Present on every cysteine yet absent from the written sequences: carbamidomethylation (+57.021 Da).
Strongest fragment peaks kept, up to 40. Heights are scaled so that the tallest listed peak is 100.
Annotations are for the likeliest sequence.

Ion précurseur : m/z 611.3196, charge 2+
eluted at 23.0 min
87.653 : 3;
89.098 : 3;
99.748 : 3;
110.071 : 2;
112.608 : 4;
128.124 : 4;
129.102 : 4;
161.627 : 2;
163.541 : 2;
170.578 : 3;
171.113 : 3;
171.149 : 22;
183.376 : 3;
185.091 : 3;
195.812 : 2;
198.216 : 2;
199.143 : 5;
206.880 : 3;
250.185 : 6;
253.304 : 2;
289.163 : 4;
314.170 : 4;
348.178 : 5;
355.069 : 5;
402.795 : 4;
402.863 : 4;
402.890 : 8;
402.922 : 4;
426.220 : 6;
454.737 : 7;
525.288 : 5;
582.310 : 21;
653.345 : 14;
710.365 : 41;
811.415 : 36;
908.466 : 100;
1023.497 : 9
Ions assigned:
- imm. H, 110.071
- a2, 171.149
- b2, 199.143
- y3, 289.163
- b3, 314.170
- y4, 426.220
- y10++, 454.737
- y5, 525.288
- y6, 582.310
- y7, 653.345
- y8, 710.365
- y9, 811.415
- y10, 908.466
- y11, 1023.497
Hits: {"VVDPTGAGVHGGR": "firm"}
PTMs: none
Formula: C51H84N18O17
Source protein: Glucosidase II subunit alpha (G4M039)
Protein's organism: Schistosoma mansoni
Measured neutral mass: 1220.625 Da
Stretches of unproven order: G11-R13

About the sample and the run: The sample was obtained from Schistosoma mansoni. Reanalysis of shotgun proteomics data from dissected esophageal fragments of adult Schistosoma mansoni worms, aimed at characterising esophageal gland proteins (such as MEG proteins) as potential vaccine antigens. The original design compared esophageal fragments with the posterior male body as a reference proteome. Experimental condition: material: esophageal fragment of adult worm; time: adult, 45 days after mouse infection. Enzymatic digestion was performed using trypsin. Acquisition instrument: Q Exactive HF.